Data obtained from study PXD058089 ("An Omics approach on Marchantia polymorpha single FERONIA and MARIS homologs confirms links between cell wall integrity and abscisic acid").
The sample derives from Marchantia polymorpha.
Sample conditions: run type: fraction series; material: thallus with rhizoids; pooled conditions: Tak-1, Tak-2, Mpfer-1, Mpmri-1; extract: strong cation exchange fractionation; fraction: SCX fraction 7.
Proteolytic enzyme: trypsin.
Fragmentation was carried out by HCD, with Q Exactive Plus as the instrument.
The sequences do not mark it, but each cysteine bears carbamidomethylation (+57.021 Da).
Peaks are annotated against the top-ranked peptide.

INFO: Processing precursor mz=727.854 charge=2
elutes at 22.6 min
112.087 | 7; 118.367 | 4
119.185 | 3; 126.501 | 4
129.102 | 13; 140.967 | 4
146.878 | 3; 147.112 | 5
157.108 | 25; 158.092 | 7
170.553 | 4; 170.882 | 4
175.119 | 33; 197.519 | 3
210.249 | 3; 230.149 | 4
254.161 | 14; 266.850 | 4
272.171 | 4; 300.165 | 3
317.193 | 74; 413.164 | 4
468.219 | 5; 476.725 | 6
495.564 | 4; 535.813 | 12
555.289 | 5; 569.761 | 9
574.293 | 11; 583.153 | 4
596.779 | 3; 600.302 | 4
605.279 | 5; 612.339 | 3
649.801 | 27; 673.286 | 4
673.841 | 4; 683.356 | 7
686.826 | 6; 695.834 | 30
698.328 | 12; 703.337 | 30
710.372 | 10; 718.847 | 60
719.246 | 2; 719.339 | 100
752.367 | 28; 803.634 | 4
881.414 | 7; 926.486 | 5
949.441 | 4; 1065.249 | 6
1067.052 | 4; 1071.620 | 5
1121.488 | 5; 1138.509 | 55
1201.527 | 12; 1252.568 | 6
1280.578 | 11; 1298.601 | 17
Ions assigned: 175.12 [y1 +R], 317.19 [y3 +AA], 574.29 [y6 +AAD], 703.34 [y7 +E], 1298.60 [y13], 649.80 [y13++], 254.16 [b2 +RP], 752.37 [b7], 881.41 [b8 +E], 476.73 [b9++ +A], 1138.51 [b11 +AD], 569.76 [b11++], 605.28 [b12++ +A], 1280.58 [b13 +A], 157.11 [y1-H2O], 158.09 [y1-NH3], 300.17 [y3-NH3], 468.22 [b9-NH3++], 1121.49 [b11-NH3], 718.85 [prec-H2O++], 719.34 [prec-NH3++], 112.09 [immonium R-NH3]
Leading candidate: RPPSAQDEAADAAR (very high, 99%)
Molecular formula: C58H95N21O23 | Share of listed intensity explained: 71% | Bonds covered: 8 of 13 | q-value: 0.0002 | Measured neutral mass: 1453.693 Da | Residues the ladder does not order: P3-D7, A10-D11